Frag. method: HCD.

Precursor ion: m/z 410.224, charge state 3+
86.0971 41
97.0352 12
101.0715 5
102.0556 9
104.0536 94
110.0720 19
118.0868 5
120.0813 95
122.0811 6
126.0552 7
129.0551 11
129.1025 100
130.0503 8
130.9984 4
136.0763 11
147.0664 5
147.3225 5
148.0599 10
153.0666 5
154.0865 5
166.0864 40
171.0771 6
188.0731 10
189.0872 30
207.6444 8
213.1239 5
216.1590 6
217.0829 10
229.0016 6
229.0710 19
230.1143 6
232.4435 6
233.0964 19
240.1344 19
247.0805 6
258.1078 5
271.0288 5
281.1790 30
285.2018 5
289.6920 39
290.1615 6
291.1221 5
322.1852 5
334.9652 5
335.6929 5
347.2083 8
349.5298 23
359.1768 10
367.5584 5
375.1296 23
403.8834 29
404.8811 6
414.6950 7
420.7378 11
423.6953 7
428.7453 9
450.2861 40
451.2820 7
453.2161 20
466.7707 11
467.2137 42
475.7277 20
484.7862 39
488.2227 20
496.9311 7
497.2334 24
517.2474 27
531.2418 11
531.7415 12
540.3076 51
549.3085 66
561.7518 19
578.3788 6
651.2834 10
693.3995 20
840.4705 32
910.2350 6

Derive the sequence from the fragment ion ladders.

For the precursor at m/z 410.224 in charge state 3+, the neutral mass is 1227.650 Da.

With water plus a proton (19.018) as the starting point, the y ladder from the C-terminus reads:
y1 166.0864: +147.0686 = F
y2 322.1852: +156.0988 = R
y3 450.2861: +128.1009 = K
y4 578.3788: +128.0927 = K
y5 693.3995: +115.0207 = D
y6 840.4705: +147.0710 = F
From the final y ion to the full peptide (MH+): 388.19 = a gap that this step does not resolve

These singly charged ions give only part of the sequence: [gap 388.19]FDKKRF.

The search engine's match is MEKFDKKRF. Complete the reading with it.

MEK accounts for the 388.19 gap (calc. 388.178).
Its calculated mass is 1227.643 Da, and the precursor gives 1227.650.

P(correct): 99%
Fragment ions: y1 +F = 166.0864 | y2 +R = 322.1852 | y3 +K = 450.2861 | y4 +K = 578.3788 | y4 2+ = 289.6920 | y5 +D = 693.3995 | y5 2+ = 347.2083 | y6 +F = 840.4705 | y6 2+ = 420.7378 | y7 2+ +K = 484.7862 | y8 2+ +E = 549.3085 | b5 = 651.2834 | y4-NH3 2+ = 281.1790 | y8-H2O 2+ = 540.3076 | a2 = 233.0964 | internal-KR = 285.2018 | Imm-E = 102.0556 | Imm-M = 104.0536 | Imm-F = 120.0813